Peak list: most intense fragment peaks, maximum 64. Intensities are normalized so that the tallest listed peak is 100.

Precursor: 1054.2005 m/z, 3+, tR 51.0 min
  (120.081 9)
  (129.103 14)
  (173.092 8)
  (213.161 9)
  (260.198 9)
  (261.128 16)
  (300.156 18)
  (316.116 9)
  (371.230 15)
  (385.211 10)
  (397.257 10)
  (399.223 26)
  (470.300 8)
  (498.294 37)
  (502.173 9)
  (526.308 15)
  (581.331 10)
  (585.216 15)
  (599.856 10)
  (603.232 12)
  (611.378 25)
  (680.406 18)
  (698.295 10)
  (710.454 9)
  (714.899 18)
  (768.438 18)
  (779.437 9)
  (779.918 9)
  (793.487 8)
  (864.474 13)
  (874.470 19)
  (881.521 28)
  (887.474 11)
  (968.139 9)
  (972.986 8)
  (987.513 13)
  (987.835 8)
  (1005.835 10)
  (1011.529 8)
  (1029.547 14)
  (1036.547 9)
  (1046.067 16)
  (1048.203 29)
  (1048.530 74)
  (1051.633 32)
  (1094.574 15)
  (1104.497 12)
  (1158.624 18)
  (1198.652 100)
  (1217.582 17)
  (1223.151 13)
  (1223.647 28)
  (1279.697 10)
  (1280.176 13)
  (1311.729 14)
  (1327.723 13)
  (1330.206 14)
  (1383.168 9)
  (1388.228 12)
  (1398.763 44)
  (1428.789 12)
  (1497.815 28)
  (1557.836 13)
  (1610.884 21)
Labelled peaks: 120.081 imm F, 129.103 y1-H2O, 173.092 a2, 260.198 y2, 300.156 int. EGI, 316.116 b3, 371.230 int. IEK, 397.257 y3, 502.173 b5, 526.308 y4, 585.216 b6-H2O, 599.856 y10²⁺, 603.232 b6, 698.295 b7-H2O, 714.899 y12²⁺, 768.438 y6, 864.474 y15²⁺, 881.521 y7, 987.513 y26³⁺, 1048.203 precursor-H2O³⁺, 1048.530 precursor-NH3³⁺, 1051.633 y9, 1094.574 y19²⁺, 1104.497 b10, 1158.624 y20²⁺, 1217.582 b11, 1223.151 y21²⁺, 1223.647 y21²⁺ M+1, 1279.697 y22²⁺, 1327.723 y11, 1330.206 y23²⁺, 1428.789 y12, 1557.836 y13
Sequence: EADADTIEKMLSEGIETEFGILNKEHIK, probability 0.99
Chemical formula: C137H222N34O49S; Monoisotopic mass: 3159.5646 Da; Precursor error: +4.8 ppm; Bond coverage: 20 of 27; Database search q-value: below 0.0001; Protein match: Valine--tRNA ligase (valS, Q6LZP0); Location: 830-857; Protein's organism: Methanococcus maripaludis

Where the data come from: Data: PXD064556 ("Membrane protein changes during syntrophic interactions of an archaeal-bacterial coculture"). Species listed for the study: Nitratidesulfovibrio vulgaris str. Hildenborough and Methanococcus maripaludis S2. Conditions of this sample: treatment: monoculture; material: whole cells; medium: CCMA medium, anaerobic, 37 °C; time: stationary phase. Cleavage enzyme: trypsin. Fragmentation was carried out by HCD, with Orbitrap Exploris 480 as the instrument.